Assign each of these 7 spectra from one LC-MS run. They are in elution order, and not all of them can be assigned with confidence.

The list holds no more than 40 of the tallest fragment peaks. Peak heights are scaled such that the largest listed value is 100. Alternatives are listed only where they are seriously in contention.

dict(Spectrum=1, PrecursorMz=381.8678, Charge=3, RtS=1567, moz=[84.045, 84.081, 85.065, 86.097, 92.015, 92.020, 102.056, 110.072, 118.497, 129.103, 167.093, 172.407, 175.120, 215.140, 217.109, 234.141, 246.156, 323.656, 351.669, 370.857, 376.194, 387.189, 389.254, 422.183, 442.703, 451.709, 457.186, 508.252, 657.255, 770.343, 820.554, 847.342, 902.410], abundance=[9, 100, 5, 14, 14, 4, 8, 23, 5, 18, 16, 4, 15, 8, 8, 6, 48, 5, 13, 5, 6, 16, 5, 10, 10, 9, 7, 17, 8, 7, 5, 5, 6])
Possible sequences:
#1 KIEAH(+57.02)FDAR [more likely than not, 75%]
Fragment annotation: immonium E-18 (84.045) | immonium K-17 (84.081) | immonium L/I (86.097) | immonium E (102.056) | immonium H (110.072) | y1 (175.120) | y2 (246.156) | y5^2+ (351.669) | parent-17^3+ (376.194) | y6^2+ (387.189) | y7-18^2+ (442.703) | y7^2+ (451.709) | int. H(+57.02)FD (457.186) | y4 (508.252) | y7 (902.410)

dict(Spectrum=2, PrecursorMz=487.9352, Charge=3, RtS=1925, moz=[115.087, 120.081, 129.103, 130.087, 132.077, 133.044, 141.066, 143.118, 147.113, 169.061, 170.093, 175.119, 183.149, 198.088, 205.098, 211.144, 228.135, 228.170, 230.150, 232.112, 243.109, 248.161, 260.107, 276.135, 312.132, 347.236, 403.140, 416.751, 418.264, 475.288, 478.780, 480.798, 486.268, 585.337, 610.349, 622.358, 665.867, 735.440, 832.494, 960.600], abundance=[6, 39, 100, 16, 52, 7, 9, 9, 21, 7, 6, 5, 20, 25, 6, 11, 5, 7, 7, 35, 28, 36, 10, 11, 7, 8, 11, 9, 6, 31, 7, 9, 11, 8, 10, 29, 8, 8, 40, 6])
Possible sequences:
#1 (+57.02)-GQC(+57.02)VKPLFGAVTK [more likely than not, 75%]
Fragment annotation: immonium F (120.081) | y1-18 (129.103) | y1-17 (130.087) | immonium C(cam) (133.044) | y1 (147.113) | int. PL-28 (183.149) | int. FG (205.098) | int. PL (211.144) | int. GAV (228.135) | int. VK (228.170) | y2-18 (230.150) | int. C(+57.02)V-28 (232.112) | b2 (243.109) | y2 (248.161) | int. C(+57.02)V (260.107) | int. FGA (276.135) | b3 (403.140) | y8^2+ (416.751) | y4 (418.264) | y5 (475.288) | y9^2+ (480.798) | int. PLFGAV (585.337) | y11^2+ (610.349) | y6 (622.358) | y12-17^2+ (665.867) | y7 (735.440) | y8 (832.494)

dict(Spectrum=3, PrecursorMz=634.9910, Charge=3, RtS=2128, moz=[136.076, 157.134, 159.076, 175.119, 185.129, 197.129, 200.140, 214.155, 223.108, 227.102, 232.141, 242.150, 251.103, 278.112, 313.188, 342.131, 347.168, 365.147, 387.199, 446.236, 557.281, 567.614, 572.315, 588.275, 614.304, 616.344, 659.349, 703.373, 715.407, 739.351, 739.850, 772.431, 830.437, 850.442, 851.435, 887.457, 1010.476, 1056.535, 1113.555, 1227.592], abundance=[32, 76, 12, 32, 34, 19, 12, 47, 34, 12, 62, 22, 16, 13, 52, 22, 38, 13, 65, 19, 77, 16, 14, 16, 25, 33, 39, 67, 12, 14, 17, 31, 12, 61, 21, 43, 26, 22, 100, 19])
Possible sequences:
#1 AIQISYNPEDLSK(+57.02)PDR [more likely than not, 75%]
Fragment annotation: immonium Y (136.076) | a2 (157.134) | y1 (175.119) | b2 (185.129) | int. IQ-28 (214.155) | int. SY-28 (223.108) | int. PE (227.102) | int. IQ (242.150) | int. SY (251.103) | int. YN (278.112) | b3 (313.188) | int. PED (342.131) | int. SYN (365.147) | y3 (387.199) | y9^2+ (557.281) | y4 (572.315) | y10^2+ (614.304) | y5 (659.349) | y12^2+ (739.351) | y12^2+ M+1 (739.850) | y6 (772.431) | b8 (887.457) | y9 (1113.555) | y10 (1227.592)

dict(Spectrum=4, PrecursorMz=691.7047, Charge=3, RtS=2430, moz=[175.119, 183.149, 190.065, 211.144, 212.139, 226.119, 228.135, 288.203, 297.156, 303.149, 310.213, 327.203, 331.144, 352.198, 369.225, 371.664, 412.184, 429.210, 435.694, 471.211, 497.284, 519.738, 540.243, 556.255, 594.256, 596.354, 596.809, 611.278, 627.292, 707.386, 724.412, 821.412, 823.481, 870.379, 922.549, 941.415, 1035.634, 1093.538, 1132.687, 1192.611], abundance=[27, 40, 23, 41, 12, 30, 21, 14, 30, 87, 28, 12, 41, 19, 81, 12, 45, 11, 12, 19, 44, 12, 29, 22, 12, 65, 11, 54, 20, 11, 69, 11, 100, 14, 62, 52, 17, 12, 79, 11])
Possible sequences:
#1 (+57.02)-C(+57.02)LPQADQAPLVVQVQPPR [about even, 60%]
Fragment annotation: y1 (175.119) | int. LP-28 (183.149) | a1 (190.065) | int. LP (211.144) | int. PQ (226.119) | int. VQ (228.135) | int. PQA (297.156) | a2 (303.149) | int. PLV (310.213) | int. VVQ (327.203) | b2 (331.144) | y3-17 (352.198) | y3 (369.225) | int. PQAD (412.184) | y4 (497.284) | int. PQADQ (540.243) | b4 (556.255) | y5 (596.354) | int. PQADQA (611.278) | b5 (627.292) | y6-17 (707.386) | y6 (724.412) | y7 (823.481) | b7 (870.379) | y8 (922.549) | b8 (941.415) | y9 (1035.634) | y10 (1132.687)

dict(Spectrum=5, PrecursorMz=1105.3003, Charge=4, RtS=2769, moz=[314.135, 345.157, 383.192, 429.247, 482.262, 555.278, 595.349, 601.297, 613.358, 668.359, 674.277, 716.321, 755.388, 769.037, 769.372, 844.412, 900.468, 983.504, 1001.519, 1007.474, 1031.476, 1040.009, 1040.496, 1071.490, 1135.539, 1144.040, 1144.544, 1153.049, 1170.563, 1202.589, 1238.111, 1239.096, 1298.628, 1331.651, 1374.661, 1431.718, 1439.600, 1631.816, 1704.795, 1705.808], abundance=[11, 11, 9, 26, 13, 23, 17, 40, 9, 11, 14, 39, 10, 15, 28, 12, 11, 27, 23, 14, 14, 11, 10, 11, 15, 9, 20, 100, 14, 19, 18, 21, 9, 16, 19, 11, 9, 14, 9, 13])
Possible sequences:
#1 LGELTVTDATPESLQLSWAVPEGQFDHFLVQYKN(+0.98)GDGQPK with an M+2 precursor [highly likely, 90%]
Fragment annotation: int. PES (314.135) | int. SWA (345.157) | int. VPEG (383.192) | y4 (429.247) | int. PESLQ (555.278) | b6-18 (595.349) | y6 (601.297) | b6 (613.358) | int. PESLQL (668.359) | int. PEGQFD (674.277) | y7 (716.321) | y20^3+ (769.037) | y20^3+ M+1 (769.372) | y8 (844.412) | b9 (900.468) | b10-18 (983.504) | b10 (1001.519) | y9 (1007.474) | y18-17^2+ (1031.476) | y18^2+ (1040.009) | y10 (1135.539) | y20-18^2+ (1144.040) | y20-17^2+ (1144.544) | y20^2+ (1153.049) | y21^2+ (1202.589) | y22^2+ (1238.111) | y24^2+ (1374.661) | y14 (1631.816)

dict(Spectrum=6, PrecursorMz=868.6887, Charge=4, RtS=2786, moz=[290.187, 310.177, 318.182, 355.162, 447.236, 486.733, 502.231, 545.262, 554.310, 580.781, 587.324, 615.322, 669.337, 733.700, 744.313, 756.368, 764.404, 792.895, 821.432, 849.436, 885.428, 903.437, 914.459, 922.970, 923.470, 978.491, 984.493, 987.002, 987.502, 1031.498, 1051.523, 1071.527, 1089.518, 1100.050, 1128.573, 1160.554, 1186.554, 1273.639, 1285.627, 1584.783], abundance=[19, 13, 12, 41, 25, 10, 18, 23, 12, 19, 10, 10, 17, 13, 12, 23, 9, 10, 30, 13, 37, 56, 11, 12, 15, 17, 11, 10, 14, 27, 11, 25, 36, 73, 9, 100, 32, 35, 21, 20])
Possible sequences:
#1 (+57.02)-FLVHDSFWALPEQFLGNKVDSYGGFLHYK [more likely than not, 75%]
Fragment annotation: a2 (290.187) | y2 (310.177) | b2 (318.182) | int. PEQ (355.162) | y3 (447.236) | int. PEQF (502.231) | b8^2+ (545.262) | b4 (554.310) | b9^2+ (580.781) | b5 (669.337) | y19^3+ (733.700) | b6 (756.368) | y6 (764.404) | y14^2+ (792.895) | y7 (821.432) | y15^2+ (849.436) | b7-18 (885.428) | b7 (903.437) | y16-17^2+ (914.459) | y16^2+ (922.970) | y16^2+ M+1 (923.470) | y17-17^2+ (978.491) | y8 (984.493) | y17^2+ (987.002) | y17^2+ M+1 (987.502) | y18^2+ (1051.523) | y9 (1071.527) | b8 (1089.518) | y19^2+ (1100.050) | b9 (1160.554) | y10 (1186.554) | b10 (1273.639) | y11 (1285.627) | y14 (1584.783)

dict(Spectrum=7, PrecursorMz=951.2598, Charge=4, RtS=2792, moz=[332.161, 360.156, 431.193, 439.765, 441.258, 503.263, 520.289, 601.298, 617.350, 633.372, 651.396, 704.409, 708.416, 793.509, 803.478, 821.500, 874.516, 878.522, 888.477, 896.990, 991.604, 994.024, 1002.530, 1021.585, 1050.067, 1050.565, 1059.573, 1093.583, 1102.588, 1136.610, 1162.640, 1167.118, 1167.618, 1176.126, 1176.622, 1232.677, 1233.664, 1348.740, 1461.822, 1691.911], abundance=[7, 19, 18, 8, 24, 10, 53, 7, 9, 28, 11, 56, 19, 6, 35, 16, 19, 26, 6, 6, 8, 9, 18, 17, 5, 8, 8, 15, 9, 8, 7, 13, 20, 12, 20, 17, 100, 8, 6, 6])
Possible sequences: none found

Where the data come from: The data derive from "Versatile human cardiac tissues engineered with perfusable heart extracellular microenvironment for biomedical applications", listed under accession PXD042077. Species sampled: Sus scrofa domesticus. Porcine hearts decellularized and processed to ECM hydrogel; bottom-up proteomics digestion; LC-MS/MS on Q Exactive HF. Recorded for this sample: material: decellularized heart extracellular matrix hydrogel. Digestion of the proteins employed trypsin. Acquisition: HCD on Q Exactive HF.